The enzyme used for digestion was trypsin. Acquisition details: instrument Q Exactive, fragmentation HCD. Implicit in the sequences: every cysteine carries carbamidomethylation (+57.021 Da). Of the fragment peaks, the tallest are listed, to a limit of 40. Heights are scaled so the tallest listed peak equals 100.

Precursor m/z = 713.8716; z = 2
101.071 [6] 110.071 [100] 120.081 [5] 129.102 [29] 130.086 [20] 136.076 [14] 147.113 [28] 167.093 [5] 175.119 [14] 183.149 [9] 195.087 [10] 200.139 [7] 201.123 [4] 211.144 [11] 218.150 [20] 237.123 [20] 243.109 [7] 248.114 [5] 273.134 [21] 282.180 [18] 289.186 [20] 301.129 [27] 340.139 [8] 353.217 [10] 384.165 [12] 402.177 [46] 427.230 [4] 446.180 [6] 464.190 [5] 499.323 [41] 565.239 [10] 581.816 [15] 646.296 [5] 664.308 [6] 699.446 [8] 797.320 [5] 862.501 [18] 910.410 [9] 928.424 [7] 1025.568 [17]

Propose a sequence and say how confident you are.
TYHYYSLPLAAK 0.99

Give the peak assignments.
110.07 H immonium | 402.18 b3 | 499.32 y5 | 129.10 y1-H2O | 147.11 y1 | 301.13 int(YH) | 273.13 int(YH-CO) | 237.12 a2 | 130.09 y1-NH3 | 289.19 y3 | 218.15 y2 | 862.50 y8 | 282.18 int(PLA) | 1025.57 y9 | 581.82 y10²⁺ | 136.08 Y immonium | 384.17 b3-H2O | 211.14 int(LP) | 353.22 int(PLAA) | 565.24 b4 | 910.41 b7-H2O | 183.15 int(LP-CO) | 928.42 b7 | 200.14 y2-H2O | 464.19 int(YHY) | 797.32 b6-H2O | 201.12 y2-NH3

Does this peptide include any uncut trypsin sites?
The peptide contains none.